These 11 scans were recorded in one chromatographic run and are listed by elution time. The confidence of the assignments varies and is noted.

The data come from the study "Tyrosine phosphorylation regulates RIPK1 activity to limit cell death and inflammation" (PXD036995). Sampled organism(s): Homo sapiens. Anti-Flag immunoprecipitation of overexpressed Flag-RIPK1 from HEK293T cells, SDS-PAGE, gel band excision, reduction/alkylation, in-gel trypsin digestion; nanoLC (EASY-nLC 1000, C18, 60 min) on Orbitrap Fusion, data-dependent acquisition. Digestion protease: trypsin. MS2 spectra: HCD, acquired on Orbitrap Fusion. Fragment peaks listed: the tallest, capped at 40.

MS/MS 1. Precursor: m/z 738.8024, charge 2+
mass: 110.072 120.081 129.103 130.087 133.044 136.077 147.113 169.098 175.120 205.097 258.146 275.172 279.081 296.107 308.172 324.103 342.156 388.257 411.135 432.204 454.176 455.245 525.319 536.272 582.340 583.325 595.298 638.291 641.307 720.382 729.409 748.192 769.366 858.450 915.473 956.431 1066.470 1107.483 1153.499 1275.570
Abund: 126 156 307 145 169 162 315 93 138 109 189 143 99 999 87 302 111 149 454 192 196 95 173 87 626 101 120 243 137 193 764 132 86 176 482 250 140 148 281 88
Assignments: {"a2": 296.107, "y6": 729.409, "y5": 582.340, "y8": 915.473, "b3": 411.135, "y1": 147.113, "y1-H2O": 129.103, "b2": 324.103, "y10": 1153.499, "y2-NH3": 258.146, "y7": 858.450, "y4": 525.319, "a1": 133.044, "Y immonium": 136.077, "F immonium": 120.081, "y3": 388.257, "y1-NH3": 130.087, "y2": 275.172, "y9": 1066.470, "b6": 748.192, "H immonium": 110.072, "int FGH": 342.156, "int FG": 205.097, "int FGHI": 455.245, "int GHI": 308.172}
Sequences that fit:
1. C[+57.0215]YSC[+47.9847]GEFGHIQK [probable]
Elemental formula: C61H89N17O22S2
Share of listed intensity explained: 76%

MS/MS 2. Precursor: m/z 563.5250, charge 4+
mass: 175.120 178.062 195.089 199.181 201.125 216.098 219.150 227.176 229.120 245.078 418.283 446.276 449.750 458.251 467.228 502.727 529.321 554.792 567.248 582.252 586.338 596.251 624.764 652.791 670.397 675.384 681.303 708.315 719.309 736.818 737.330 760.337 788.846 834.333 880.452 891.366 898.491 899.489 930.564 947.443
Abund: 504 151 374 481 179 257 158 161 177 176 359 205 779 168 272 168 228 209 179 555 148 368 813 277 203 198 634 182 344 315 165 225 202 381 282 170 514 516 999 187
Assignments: {"y9 2+": 624.764, "y10 2+": 681.303, "y4": 582.252, "y1": 175.120, "a4": 418.283, "y5": 719.309, "y11-NH3 2+": 736.818, "y3": 467.228, "b5-H2O": 529.321, "b4": 446.276, "y12 2+": 788.846, "b6": 675.384, "y8 2+": 567.248, "y6": 891.366, "y7 2+": 502.727}
Sequences that fit:
1. KLGFTQSQIDEID[+57.0215]HDYER [uncertain]
2. KLGFTQSQIDE[+57.0215]IDHDYER [outside chance]
3. KLGFTQSQIDEIDH[+57.0215]DYER [outside chance]

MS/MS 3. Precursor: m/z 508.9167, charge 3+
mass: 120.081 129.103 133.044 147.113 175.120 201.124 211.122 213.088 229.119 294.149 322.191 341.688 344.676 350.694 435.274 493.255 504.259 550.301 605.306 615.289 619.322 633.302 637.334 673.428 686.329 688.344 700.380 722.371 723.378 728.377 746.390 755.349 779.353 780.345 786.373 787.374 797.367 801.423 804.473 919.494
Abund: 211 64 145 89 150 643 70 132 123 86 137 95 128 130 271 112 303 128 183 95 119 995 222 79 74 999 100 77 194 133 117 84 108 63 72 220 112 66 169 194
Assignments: {"b4": 504.259, "y3": 435.274, "y5": 637.334, "F immonium": 120.081, "y1": 175.120, "C(cam) immonium": 133.044, "y2": 322.191, "b6": 728.377, "y4": 550.301, "y5-H2O": 619.322, "y6": 797.367, "y6-H2O": 779.353, "a6": 700.380, "b5": 615.289, "b2-NH3": 211.122, "y6-NH3": 780.345}
Sequences that fit:
1. ARFEE[-18.0106]LC[+57.0215]SDLFR [uncertain]
2. ARFEELC[+57.0215]S[-18.0106]DLFR [outside chance]

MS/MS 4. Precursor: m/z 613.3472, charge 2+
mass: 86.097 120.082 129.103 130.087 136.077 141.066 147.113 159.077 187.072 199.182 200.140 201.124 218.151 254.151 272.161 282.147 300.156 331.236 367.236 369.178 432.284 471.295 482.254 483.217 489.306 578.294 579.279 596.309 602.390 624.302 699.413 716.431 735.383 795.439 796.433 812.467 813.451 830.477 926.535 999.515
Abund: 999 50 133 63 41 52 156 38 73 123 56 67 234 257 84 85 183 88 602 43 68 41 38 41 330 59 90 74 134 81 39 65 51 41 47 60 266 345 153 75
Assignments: {"L/I immonium": 86.097, "y5": 489.306, "y8": 813.451, "y2": 218.151, "b3": 300.156, "y1": 147.113, "y9": 926.535, "y6": 602.390, "y1-H2O": 129.103, "y3": 331.236, "b3-H2O": 282.147, "a3": 272.161, "b6": 624.302, "a6": 596.309, "b2": 187.072, "y4": 432.284, "y2-NH3": 201.124, "y7": 716.431, "y1-NH3": 130.087, "y2-H2O": 200.140, "y8-H2O": 795.439, "y5-H2O": 471.295, "y7-NH3": 699.413, "a2": 159.077}
Sequences that fit:
1. ADLIN[-17.0265]NLGTIAK [favoured]
2. ADLINN[-17.0265]LGTIAK [outside chance]

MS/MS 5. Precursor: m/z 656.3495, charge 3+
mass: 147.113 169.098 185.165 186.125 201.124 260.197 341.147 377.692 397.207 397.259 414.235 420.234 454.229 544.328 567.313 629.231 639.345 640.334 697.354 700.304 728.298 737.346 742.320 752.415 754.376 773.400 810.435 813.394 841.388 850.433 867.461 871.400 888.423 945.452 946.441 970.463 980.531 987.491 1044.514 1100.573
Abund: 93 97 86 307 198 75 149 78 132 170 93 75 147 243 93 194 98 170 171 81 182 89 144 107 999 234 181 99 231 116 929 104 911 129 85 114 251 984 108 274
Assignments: {"b6": 754.376, "y8": 987.491, "b7": 867.461, "y7": 888.423, "y9": 1100.573, "b8": 980.531, "y4": 544.328, "y6": 773.400, "b5": 640.334, "y3": 397.259, "int PEN": 341.147, "int PENI": 454.229, "b3-NH3": 397.207, "b7-NH3": 850.433, "y8-NH3": 970.463, "y7-NH3": 871.400, "int PENIL": 567.313, "y1": 147.113, "b3": 414.235, "b6-NH3": 737.346, "b6 2+": 377.692, "y2": 260.197}
Sequences that fit:
1. [+57.0215]-DLKPENILVDNDFHIK [uncertain]
2. DLK[+57.0215]PENILVDNDFHIK [outside chance]

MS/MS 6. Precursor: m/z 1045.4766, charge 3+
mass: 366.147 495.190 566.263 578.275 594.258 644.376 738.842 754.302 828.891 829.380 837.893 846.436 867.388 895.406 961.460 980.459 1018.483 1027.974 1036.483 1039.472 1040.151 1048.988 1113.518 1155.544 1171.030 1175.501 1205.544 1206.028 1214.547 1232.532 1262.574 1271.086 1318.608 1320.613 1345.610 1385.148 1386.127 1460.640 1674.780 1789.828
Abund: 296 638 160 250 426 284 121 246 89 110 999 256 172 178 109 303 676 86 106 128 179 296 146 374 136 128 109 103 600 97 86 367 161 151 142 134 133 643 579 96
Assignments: {"y15 2+": 837.893, "y9": 1018.483, "b12": 1460.640, "b3": 495.190, "y22 2+": 1214.547, "y15": 1674.780, "b4": 594.258, "y10": 1155.544, "y23 2+": 1271.086, "y18 2+": 980.459, "y19 2+": 1048.988, "b2": 366.147, "y5": 644.376, "y7": 846.436, "y10 2+": 578.275, "y16 2+": 895.406, "y11": 1318.608, "a4": 566.263, "y24 2+": 1320.613, "y20 2+": 1113.518, "b11": 1345.610, "y21 2+": 1171.030, "y25 2+": 1385.148, "parent-H2O 3+": 1039.472, "b9": 1175.501, "y13 2+": 738.842, "y15-NH3 2+": 829.380, "y8": 961.460, "y22-H2O 2+": 1205.544, "y22-NH3 2+": 1206.028, "b10": 1232.532, "y15-H2O 2+": 828.891, "y23-NH3 2+": 1262.574}
Sequences that fit:
1. FW[+31.9898]EVISDEHGIDPTGTYHGDSDLQLDR [probable]
Elemental formula: C136H196N36O50
Share of listed intensity explained: 90%

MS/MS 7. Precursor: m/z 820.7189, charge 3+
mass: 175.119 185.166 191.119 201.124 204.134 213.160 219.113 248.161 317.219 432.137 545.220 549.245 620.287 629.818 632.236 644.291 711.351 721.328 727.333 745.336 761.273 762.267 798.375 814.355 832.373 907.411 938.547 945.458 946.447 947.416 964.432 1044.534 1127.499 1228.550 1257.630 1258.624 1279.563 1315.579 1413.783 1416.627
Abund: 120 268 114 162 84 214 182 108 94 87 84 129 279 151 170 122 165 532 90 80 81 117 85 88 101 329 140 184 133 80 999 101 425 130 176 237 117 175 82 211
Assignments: {"y8": 964.432, "y6": 721.328, "y9": 1127.499, "y7": 907.411, "y5": 620.287, "a2": 185.166, "b2": 213.160, "y12": 1416.627, "b8": 945.458, "y11": 1315.579, "int VT": 201.124, "y10": 1228.550, "y4": 549.245, "int PC[+57.0215]C[+71.0371]IV": 644.291, "y1": 175.119, "b9": 1044.534, "b7": 832.373, "b7-H2O": 814.355, "int PC[+57.0215]C[+71.0371]": 432.137, "int PC[+57.0215]C[+71.0371]I": 545.220, "int PC[+57.0215]C[+71.0371]IVT": 745.336, "y8-NH3": 947.416}
Sequences that fit:
1. LVTSPC[+57.0215]C[+71.0371]IVTSTYGWTANMER [favoured]

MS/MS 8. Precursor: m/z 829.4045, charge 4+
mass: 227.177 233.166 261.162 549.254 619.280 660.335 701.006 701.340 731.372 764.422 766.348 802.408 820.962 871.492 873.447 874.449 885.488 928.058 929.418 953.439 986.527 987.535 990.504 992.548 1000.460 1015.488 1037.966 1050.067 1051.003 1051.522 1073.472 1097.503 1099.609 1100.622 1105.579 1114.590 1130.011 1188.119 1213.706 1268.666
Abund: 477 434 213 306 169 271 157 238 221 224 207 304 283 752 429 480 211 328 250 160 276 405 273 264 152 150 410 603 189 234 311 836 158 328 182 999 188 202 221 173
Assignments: no ion series assigned
Sequences that fit: no confident match

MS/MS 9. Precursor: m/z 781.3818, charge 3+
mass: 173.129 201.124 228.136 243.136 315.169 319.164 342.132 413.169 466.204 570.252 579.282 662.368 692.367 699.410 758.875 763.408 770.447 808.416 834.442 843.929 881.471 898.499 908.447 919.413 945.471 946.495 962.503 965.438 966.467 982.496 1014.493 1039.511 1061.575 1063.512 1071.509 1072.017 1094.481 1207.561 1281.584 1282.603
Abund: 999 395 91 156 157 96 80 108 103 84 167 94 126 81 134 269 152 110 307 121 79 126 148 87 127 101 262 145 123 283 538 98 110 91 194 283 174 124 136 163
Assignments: no ion series assigned
Sequences that fit: no peptide assigned

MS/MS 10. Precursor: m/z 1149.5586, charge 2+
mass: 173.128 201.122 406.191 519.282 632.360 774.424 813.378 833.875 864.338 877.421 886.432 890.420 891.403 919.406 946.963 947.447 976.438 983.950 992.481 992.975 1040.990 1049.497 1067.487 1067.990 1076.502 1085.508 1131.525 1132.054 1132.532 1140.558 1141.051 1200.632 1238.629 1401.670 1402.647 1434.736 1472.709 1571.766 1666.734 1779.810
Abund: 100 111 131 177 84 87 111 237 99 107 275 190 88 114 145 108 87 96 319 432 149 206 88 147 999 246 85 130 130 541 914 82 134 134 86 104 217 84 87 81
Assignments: no ion series assigned
Sequences that fit: not identified

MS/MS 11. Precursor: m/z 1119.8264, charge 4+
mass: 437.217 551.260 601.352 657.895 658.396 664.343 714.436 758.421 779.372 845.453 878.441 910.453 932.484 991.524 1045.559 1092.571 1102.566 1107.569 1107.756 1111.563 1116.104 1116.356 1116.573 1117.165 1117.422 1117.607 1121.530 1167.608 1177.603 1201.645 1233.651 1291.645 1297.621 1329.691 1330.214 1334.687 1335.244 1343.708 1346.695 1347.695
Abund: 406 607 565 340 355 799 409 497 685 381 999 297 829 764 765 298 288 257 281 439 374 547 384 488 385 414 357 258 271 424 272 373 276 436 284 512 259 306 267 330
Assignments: {"b8": 878.441, "b6": 664.343, "b9": 991.524, "b7": 779.372, "b5": 551.260, "y24 2+": 1334.687, "y12-NH3": 1329.691, "b4": 437.217, "b12": 1291.645, "y12 isotope": 1347.695, "y16 2+": 910.453, "b10-H2O": 1102.566, "y22-NH3 2+": 1233.651, "b11": 1177.603, "y12": 1346.695}
Sequences that fit:
1. LGEHNIDVLEGNEQFINAAKIITHPNFN[+0.9840]GNTLDNDIMLIK [uncertain]
2. LGEHNIDVLEGNEQFINAAKIITHPNFNGNTLDN[+0.9840]DIMLIK [outside chance]
3. LGEHNIDVLEGNEQFINAAKIITHPNFNGN[+0.9840]TLDNDIMLIK [outside chance]
4. LGEHNIDVLEGNEQFINAAKIITHPN[+0.9840]FNGNTLDNDIMLIK [outside chance]